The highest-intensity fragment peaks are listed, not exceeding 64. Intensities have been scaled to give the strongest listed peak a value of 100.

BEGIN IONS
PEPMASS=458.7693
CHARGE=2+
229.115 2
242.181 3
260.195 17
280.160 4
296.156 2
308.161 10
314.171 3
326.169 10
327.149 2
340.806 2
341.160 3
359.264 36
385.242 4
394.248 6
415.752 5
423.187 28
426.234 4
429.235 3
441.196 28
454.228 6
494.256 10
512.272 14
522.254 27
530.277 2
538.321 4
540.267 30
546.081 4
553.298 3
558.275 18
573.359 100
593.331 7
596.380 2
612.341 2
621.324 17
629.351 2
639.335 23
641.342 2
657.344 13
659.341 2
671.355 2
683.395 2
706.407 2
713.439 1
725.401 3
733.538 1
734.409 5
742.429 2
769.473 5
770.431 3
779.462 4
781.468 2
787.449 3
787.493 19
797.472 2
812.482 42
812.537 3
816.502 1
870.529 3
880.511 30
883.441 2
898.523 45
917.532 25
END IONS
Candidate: EK[hydroxyisobutyryl]DVVIK
Certainty: 0.90
Explained intensity: 49% | Bond coverage: 5 of 6 | Protein match: Leucine-rich PPR motif-containing protein, mitochondrial (Lrpprc, Q6PB66) | Residues: 775-781 | Protein's organism: Mus musculus
Explained peaks: y2 (260.20), y3 (359.26), y5 (573.36), y6 (787.49), y6^2 (394.25), b4 (558.28), b5 (657.34), b6 (770.43), y6-H2O (769.47), y6-H2O^2 (385.24), b2-H2O (326.17), b3-H2O (441.20), b4-H2O (540.27), b5-H2O (639.34), a4 (530.28), a5 (629.35), a6 (742.43), internal DVV (314.17), internal K[hydroxyisobutyryl]DV (429.24)

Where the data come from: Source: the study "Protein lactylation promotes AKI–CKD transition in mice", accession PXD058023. The specimen is from Mus musculus. Recorded for this sample: material: kidney. Cleavage enzyme: trypsin. What were the spectra measured on? timsTOF Pro. The software merged each recognised isotope cluster into one peak at charge 1.